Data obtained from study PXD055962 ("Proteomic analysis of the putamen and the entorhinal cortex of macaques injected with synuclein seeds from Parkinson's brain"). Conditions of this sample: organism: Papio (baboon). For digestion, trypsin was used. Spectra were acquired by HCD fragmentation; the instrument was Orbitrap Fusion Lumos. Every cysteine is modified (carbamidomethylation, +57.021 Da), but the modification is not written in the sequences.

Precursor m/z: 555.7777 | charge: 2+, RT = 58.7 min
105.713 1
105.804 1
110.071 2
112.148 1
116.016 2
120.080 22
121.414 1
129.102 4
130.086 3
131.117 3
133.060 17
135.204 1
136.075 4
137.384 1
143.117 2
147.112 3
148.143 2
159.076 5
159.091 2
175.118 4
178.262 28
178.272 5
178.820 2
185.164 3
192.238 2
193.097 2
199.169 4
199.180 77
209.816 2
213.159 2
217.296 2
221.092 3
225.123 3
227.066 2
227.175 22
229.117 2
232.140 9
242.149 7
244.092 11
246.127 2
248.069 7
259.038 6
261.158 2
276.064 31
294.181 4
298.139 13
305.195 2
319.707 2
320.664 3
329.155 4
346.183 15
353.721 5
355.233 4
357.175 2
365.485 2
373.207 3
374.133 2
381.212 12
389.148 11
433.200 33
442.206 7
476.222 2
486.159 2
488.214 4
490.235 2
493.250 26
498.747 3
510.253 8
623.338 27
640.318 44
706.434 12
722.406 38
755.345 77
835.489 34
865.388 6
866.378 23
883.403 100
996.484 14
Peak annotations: 147.112 y1 +K, 294.181 y2 +F, 381.212 y3 +S, 510.253 y4 +Q(deam), 623.338 y5 +L, 722.406 y6 +V, 835.489 y7 +L, 276.064 b2 +DC, 389.148 b3 +L, 488.214 b4 +V, 129.102 y1-H2O, 130.086 y1-NH3, 248.069 a2, 120.080 F immonium
Peptide call: DCLVLQ(deam)SFK [99%]
Explained intensity: 24%
Observed mass: 1109.541 Da
Order not shown by the fragments: D1-C2